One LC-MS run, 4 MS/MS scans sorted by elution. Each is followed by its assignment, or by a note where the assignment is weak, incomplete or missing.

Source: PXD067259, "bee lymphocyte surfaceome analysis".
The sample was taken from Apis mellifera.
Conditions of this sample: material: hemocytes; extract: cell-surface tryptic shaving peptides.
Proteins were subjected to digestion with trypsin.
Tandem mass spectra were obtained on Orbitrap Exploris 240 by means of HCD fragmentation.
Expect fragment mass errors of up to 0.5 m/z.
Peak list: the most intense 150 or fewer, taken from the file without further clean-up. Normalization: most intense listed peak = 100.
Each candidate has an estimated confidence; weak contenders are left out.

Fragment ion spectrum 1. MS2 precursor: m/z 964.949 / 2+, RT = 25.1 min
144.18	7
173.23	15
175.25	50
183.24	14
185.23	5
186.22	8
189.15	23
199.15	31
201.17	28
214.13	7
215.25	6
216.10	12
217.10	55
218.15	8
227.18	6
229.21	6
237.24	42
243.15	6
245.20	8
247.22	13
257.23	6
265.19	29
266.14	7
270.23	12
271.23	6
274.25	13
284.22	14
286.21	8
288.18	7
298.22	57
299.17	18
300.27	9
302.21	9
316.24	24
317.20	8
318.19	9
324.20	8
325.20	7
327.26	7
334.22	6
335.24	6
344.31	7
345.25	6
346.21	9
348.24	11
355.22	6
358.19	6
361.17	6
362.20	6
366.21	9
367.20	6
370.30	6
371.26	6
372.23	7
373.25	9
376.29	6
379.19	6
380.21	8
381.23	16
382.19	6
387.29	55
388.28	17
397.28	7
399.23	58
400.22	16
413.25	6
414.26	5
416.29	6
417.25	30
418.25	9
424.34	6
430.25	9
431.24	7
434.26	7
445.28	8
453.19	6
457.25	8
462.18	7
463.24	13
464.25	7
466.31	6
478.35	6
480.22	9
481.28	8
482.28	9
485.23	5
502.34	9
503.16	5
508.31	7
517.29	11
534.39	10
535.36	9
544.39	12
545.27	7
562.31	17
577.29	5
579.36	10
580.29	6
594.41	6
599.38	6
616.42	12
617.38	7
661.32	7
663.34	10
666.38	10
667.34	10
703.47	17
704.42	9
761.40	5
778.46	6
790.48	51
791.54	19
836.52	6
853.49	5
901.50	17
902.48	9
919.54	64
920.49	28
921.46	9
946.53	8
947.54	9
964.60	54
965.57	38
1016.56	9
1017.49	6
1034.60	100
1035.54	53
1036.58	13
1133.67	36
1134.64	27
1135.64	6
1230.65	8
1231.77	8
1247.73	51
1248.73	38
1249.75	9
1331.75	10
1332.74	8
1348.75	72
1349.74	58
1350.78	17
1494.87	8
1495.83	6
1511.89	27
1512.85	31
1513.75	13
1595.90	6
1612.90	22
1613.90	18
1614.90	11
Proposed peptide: DTVTYTNVDESSNDLVR selected as M+1 (confident)
Ions assigned: {"175.25": "y1 +R", "274.25": "y2 +V", "387.29": "y3 +L", "502.34": "y4 +D", "616.42": "y5 +N", "703.47": "y6 +S", "790.48": "y7 +S", "919.54": "y8 +E", "1034.60": "y9 +D", "1133.67": "y10 +V", "1247.73": "y11 +N", "1348.75": "y12 +T", "1511.89": "y13 +Y", "1612.90": "y14 +T", "217.10": "b2 +DT", "316.24": "b3 +V", "417.25": "b4 +T", "257.23": "y2-NH3", "370.30": "y3-NH3", "599.38": "y5-NH3", "901.50": "y8-H2O", "1016.56": "y9-H2O", "1230.65": "y11-NH3", "1331.75": "y12-NH3", "1494.87": "y13-NH3", "1595.90": "y14-NH3", "199.15": "b2-H2O", "298.22": "b3-H2O", "399.23": "b4-H2O", "562.31": "b5-H2O", "663.34": "b6-H2O", "778.46": "b7-NH3", "189.15": "a2", "288.18": "a3", "388.28": "y3+i", "400.22": "b4-H2O+i", "418.25": "b4+i", "704.42": "y6+i", "791.54": "y7+i", "920.49": "y8+i", "1035.54": "y9+i", "1134.64": "y10+i", "1231.77": "y11-NH3+i", "1248.73": "y11+i", "1332.74": "y12-NH3+i", "1349.74": "y12+i", "1495.83": "y13-NH3+i", "1512.85": "y13+i", "1613.90": "y14+i"}

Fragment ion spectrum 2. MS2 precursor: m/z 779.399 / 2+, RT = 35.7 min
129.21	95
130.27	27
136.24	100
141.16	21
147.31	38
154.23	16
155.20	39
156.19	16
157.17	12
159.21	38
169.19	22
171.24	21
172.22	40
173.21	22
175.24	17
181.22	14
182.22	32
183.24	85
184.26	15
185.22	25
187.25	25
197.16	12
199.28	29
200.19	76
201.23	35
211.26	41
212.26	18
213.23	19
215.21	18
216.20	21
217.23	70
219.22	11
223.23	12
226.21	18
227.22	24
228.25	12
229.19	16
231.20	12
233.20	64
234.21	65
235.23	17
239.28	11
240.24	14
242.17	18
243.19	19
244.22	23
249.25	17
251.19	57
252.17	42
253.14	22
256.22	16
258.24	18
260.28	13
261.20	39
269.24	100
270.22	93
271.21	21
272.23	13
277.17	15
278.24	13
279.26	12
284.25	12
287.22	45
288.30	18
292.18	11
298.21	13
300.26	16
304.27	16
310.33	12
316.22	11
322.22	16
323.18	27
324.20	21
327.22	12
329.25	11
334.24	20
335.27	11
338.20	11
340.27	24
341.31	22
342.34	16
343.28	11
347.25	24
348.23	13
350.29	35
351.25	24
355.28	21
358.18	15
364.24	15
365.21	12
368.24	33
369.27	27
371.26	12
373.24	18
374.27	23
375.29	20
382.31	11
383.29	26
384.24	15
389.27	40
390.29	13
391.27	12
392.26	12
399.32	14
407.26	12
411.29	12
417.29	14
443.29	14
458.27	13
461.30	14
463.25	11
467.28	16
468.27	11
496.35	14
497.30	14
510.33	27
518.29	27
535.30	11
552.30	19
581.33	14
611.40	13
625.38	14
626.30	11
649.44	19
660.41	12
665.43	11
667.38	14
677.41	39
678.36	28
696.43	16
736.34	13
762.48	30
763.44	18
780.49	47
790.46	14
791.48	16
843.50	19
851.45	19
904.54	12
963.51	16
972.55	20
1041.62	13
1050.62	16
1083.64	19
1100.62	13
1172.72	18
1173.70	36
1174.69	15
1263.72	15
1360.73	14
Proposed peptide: QASVPLYSTDILHN (possible)
Ions assigned: {"383.29": "y3 +LHN", "496.35": "y4 +I", "611.40": "y5 +D", "1172.72": "y10", "200.19": "b2 +QA", "287.22": "b3 +S", "182.22": "b2-H2O", "183.24": "b2-NH3", "269.24": "b3-H2O", "368.24": "b4-H2O", "172.22": "a2", "358.18": "a4", "136.24": "imm Y"}

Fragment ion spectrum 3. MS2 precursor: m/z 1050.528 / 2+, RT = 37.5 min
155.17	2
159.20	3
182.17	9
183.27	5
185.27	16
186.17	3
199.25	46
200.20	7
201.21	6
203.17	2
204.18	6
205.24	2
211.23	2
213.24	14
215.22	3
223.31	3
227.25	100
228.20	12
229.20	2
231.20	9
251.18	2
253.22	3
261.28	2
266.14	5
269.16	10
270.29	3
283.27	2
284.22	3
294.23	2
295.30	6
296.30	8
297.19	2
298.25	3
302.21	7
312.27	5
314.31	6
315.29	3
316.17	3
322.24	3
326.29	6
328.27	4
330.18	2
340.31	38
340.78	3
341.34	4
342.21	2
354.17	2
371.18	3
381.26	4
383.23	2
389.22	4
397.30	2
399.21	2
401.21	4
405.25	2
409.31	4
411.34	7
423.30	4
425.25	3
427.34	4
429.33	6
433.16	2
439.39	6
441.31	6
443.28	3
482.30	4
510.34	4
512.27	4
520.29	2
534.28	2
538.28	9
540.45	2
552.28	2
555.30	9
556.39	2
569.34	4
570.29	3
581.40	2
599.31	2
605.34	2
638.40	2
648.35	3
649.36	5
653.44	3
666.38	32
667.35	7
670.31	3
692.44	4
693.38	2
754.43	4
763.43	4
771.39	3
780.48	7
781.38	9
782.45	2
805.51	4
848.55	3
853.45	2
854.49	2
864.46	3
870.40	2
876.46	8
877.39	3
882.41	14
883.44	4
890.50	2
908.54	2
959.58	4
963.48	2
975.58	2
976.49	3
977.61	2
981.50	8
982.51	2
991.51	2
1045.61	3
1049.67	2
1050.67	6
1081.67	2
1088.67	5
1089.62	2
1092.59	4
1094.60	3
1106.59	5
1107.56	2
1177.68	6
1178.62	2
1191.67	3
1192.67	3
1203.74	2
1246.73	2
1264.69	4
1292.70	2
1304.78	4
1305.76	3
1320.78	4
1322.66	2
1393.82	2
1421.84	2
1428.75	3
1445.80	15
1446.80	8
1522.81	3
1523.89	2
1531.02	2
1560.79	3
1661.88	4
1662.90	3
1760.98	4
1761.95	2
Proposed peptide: LLIVTDPSTDHQPITEASY (confident)
Ions assigned: {"182.17": "y1 +Y", "269.16": "y2 +S", "570.29": "y5 +TEA", "780.48": "y7 +PI", "908.54": "y8 +Q", "1045.61": "y9 +H", "1445.80": "y13", "1560.79": "y14 +D", "1661.88": "y15 +T", "227.25": "b2 +LL", "439.39": "b4 +IV", "540.45": "b5 +T", "1192.67": "b11", "1320.78": "b12 +Q", "1760.98": "b16", "251.18": "y2-H2O", "552.28": "y5-H2O", "1428.75": "y13-NH3", "199.25": "a2", "312.27": "a3", "411.34": "a4", "340.31": "b3 or y3", "1446.80": "y13+i", "1662.90": "y15+i", "1761.95": "b16+i"}

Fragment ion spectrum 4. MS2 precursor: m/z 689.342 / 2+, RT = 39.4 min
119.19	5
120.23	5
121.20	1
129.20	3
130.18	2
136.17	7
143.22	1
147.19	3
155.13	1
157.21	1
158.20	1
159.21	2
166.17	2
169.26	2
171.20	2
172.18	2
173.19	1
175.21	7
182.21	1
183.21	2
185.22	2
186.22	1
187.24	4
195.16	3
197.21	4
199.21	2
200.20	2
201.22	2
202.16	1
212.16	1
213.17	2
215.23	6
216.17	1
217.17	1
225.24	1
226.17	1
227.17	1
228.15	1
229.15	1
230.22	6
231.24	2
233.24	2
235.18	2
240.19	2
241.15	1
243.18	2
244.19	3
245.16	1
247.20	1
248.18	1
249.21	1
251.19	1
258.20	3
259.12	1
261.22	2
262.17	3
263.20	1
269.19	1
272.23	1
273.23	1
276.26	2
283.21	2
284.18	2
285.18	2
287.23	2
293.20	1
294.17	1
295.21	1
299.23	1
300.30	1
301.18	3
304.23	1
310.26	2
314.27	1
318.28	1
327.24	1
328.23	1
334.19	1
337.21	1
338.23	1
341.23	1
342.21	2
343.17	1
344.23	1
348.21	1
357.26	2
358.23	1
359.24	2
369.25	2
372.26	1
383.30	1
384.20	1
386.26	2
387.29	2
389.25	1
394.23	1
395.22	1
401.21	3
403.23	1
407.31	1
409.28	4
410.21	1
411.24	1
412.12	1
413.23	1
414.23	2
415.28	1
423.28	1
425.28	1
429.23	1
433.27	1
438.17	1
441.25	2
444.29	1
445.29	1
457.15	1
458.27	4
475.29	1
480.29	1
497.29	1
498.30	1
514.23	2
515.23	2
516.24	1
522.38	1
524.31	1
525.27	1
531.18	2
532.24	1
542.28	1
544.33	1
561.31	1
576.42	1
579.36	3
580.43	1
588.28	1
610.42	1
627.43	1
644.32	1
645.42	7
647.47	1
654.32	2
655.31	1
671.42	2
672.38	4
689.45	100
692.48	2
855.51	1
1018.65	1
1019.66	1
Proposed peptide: TQEYYLGIFDK selected as M+1 (confident)
Ions assigned: {"147.19": "y1 +K", "262.17": "y2 +D", "409.28": "y3 +F", "579.36": "y5 +GI", "692.48": "y6 +L", "855.51": "y7 +Y", "1018.65": "y8 +Y", "230.22": "b2 +TQ", "359.24": "b3 +E", "129.20": "y1-H2O", "212.16": "b2-H2O", "213.17": "b2-NH3", "341.23": "b3-H2O", "342.21": "b3-NH3", "120.23": "imm F", "136.17": "imm Y", "410.21": "y3+i", "1019.66": "y8+i"}